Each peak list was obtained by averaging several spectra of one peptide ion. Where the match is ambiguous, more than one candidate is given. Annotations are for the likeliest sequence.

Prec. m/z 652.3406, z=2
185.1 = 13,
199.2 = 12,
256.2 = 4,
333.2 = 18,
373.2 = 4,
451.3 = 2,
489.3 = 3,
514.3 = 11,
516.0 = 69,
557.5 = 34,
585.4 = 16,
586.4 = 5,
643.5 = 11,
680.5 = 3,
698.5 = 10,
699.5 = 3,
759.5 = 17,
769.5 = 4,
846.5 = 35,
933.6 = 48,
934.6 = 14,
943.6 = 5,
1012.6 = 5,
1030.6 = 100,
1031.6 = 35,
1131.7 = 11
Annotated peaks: y3 +DAK = 333.2 | y7 = 759.5 | y8 +S = 846.5 | y9 +S = 933.6 | y10 +P = 1030.6 | y10++ = 516.0 | y11 +T = 1131.7 | y10-H2O = 1012.6 | y11-H2O++ = 557.5 | b3-H2O = 256.2 | b8-H2O = 769.5 | a10 = 943.6 | precursor-H2O++ = 643.5 | y9 isotope = 934.6 | y10 isotope = 1031.6
Peptide call: TATPSSLEAIDAK - high
PTMs: none; Theoretical neutral mass: 1302.6667 Da

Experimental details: The sample was obtained from Zea mays. Fragment ions were generated by HCD. MS2 resolution: low (0.5 m/z tolerance).